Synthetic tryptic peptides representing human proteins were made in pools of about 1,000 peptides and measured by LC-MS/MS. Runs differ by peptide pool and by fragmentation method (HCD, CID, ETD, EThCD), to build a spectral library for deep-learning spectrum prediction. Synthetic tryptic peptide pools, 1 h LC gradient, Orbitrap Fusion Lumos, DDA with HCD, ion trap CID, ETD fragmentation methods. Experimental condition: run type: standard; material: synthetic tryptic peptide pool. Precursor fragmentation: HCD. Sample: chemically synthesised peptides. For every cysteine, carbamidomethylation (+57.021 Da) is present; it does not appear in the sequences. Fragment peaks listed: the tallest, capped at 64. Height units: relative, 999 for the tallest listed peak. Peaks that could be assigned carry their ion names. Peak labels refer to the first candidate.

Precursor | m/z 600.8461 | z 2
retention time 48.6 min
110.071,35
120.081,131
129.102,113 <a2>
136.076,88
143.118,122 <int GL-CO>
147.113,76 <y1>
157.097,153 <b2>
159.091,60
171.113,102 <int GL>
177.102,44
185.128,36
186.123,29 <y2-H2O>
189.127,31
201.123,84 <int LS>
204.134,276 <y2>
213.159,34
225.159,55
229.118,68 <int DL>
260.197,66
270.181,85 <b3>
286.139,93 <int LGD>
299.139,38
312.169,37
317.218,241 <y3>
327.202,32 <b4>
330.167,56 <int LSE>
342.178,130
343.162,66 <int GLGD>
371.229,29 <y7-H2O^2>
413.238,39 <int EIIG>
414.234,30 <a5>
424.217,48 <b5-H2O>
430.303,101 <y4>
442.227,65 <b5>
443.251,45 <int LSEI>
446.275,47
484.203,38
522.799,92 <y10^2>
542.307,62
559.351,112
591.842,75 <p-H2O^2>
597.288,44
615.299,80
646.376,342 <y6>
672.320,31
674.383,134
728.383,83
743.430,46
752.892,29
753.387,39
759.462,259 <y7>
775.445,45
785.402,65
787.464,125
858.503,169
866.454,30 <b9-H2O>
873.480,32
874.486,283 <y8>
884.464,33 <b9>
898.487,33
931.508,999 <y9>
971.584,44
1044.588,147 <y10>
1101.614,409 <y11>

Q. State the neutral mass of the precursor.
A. 1199.678 Da. Working: subtract the proton mass 1.00728 from the m/z, then multiply by 2.

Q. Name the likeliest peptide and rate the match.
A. VGLGDLSEIIGK - confident